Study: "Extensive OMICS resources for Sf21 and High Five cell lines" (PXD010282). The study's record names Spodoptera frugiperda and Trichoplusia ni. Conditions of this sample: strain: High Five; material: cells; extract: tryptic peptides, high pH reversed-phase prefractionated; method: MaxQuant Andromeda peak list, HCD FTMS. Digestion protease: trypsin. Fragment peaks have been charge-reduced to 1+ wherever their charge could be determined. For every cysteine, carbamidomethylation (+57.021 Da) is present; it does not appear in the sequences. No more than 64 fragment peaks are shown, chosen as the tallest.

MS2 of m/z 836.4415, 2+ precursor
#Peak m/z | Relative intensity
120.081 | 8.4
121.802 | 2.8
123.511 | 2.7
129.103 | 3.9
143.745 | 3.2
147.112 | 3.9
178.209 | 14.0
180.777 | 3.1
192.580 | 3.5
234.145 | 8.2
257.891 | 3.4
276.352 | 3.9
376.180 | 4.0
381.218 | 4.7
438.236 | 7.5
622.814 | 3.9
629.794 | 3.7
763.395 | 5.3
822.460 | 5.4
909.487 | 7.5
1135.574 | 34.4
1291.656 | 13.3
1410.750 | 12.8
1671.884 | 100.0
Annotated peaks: 147.11 (y_1); 234.15 (y_2); 381.22 (y_3); 438.24 (y_4); 763.40 (y_7); 822.46 (b_6); 909.49 (b_7); 1135.57 (b_9); 1291.66 (b_11); 129.10 (y_1-H2O); 1671.88 (p); 120.08 (immonium F)
Assignment: FREYLLSPEVGFSK, probability 0.99
Chemical formula: C79H118N18O22
Calculated monoisotopic mass: 1670.8668 Da
Mass error: +1.0 ppm
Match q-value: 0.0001
Protein: RNA methyltransferase (LOC113501483, A0A7E5WCT1)
Residues: 623-636
Taxon: Trichoplusia ni